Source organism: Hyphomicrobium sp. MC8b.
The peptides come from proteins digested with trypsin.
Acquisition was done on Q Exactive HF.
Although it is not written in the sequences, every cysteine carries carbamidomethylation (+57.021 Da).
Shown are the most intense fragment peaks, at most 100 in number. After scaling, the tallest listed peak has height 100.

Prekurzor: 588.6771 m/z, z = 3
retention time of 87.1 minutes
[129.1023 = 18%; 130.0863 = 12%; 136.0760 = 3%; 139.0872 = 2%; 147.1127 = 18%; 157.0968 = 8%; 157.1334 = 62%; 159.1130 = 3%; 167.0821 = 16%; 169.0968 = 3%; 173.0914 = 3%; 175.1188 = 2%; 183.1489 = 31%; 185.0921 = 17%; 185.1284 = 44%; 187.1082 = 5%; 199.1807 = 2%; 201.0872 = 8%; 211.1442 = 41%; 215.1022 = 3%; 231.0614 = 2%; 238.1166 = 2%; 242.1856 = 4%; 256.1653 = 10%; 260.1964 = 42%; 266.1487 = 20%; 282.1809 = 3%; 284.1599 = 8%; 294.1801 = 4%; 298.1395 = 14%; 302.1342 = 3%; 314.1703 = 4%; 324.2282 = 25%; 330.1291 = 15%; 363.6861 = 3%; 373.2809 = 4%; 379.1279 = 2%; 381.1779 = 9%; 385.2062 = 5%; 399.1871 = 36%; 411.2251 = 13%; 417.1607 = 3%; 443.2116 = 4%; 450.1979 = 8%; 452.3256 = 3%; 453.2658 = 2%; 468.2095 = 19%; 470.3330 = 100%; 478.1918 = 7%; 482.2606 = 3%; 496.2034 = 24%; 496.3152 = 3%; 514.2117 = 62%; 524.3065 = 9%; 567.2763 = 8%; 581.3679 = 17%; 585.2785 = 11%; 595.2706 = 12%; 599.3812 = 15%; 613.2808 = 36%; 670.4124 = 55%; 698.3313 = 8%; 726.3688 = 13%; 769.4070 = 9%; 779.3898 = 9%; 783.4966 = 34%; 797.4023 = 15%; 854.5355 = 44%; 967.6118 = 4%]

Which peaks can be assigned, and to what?
147.1127 (y1), 260.1964 (y2), 373.2809 (y3), 470.3330 (y4), 599.3812 (y5), 670.4124 (y6), 783.4966 (y7), 854.5355 (y8), 967.6118 (y9), 185.1284 (b2), 282.1809 (b3), 698.3313 (b7), 797.4023 (b8), 129.1023 (y1-H2O), 130.0863 (y1-NH3), 242.1856 (y2-H2O), 452.3256 (y4-H2O), 581.3679 (y5-H2O), 779.3898 (b8-H2O), 157.1334 (a2), 769.4070 (a8), 157.0968 (int PS-CO), 159.1130 (int SV-CO), 167.0821 (int PS-H2O), 169.0968 (int AP), 173.0914 (int AE-CO), 183.1489 (int PI-CO), 185.0921 (int PS), 187.1082 (int SV), 201.0872 (int AE), 211.1442 (int PI), 215.1022 (int VD), 231.0614 (int DD), 256.1653 (int ALA), 266.1487 (int PSV-H2O), 284.1599 (int PSV), 298.1395 (int AEP), 302.1342 (int SVD), 314.1703 (int LAE), 324.2282 (int PIL), 330.1291 (int VDD), 385.2062 (int ALAE), 399.1871 (int PSVD), 411.2251 (int LAEP), 417.1607 (int SVDD), 443.2116 (int DDVI), 514.2117 (int PSVDD), 613.2808 (int PSVDDV)

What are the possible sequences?
LAPSVDDVIALAEPILK (confident)

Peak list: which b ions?
b2, b3, b7 and b8.

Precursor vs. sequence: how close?
Calculated m/z 588.6766 implies an error of +0.8 ppm.